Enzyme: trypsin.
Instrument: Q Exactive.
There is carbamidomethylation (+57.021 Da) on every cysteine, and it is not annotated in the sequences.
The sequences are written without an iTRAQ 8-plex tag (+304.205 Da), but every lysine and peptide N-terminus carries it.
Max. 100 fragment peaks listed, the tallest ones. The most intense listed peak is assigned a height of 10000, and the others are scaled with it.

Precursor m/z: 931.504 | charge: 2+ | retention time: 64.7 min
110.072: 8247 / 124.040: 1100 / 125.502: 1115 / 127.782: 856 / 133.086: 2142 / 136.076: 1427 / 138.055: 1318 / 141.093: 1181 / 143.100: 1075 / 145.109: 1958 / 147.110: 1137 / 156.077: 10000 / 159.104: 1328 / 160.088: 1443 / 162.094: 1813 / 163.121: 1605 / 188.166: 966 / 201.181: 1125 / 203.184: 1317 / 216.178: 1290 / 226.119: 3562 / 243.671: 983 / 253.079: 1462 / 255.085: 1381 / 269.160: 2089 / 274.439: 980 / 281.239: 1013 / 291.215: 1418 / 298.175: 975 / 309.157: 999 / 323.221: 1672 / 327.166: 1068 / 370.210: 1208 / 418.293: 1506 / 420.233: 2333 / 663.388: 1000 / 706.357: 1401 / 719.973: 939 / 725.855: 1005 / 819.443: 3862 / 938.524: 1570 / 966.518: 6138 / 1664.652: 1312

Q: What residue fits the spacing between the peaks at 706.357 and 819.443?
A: It works out to 113.086, which fits leucine or isoleucine (L/I) (residue mass 113.084).

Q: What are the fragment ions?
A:
156.077: y1
269.160: y2
370.210: y3
420.233: b1
706.357: b4
819.443: b5
966.518: b6
938.524: a6
226.119: PQ internal
309.157: PQT-H2O internal
327.166: PQT internal
110.072: Imm-H

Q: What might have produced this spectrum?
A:
1. DTANLFPQTSLTLH (secure, 99%)